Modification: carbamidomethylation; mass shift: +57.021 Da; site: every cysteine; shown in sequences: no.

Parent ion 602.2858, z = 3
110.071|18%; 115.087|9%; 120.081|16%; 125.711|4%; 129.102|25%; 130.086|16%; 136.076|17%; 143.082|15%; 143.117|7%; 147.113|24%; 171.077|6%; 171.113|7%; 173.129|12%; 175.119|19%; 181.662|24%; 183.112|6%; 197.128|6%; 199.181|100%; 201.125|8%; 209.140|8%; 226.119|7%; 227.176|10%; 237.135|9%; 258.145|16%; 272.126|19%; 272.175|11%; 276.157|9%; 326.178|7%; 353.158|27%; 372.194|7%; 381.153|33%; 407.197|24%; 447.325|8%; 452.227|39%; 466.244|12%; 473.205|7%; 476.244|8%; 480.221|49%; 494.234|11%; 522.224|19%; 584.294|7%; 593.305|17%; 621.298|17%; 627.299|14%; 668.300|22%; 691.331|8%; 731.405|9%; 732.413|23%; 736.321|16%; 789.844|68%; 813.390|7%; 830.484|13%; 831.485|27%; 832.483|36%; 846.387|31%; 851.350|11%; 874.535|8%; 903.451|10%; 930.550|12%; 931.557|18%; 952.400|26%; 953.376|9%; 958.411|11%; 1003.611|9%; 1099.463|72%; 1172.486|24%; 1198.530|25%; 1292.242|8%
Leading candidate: LLGGEHVFTDDVDMEK
Confidence: 99%
Modifications: none
Chemical formula: C78H121N19O28S
Theoretical neutral mass: 1803.8349 Da
Matched intensity: 51%
Bonds covered: 13 of 15
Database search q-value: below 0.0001
Neutral mass: 1803.836 Da
Fragment matches: immonium H 110.071 | immonium F 120.081 | y1-H2O 129.102 | y1-NH3 130.086 | internal LG-CO 143.117 | y1 147.113 | internal LG 171.113 | a2 199.181 | internal HV-CO 209.140 | b2 227.176 | internal HV 237.135 | y2-H2O 258.145 | y2 276.157 | internal GGEH 381.153 | y3 407.197 | y4 522.224 | y5 621.298 | y11++ 668.300 | y6 736.321 | y14++ 789.844 | y15++ 846.387 | y7 851.350 | y8 952.400 | y9 1099.463 | y10 1198.530

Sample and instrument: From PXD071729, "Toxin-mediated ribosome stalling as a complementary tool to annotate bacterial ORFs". Sample organism: Mycobacterium tuberculosis H37Rv. The protease used was trypsin. What were the spectra measured on? Orbitrap Eclipse.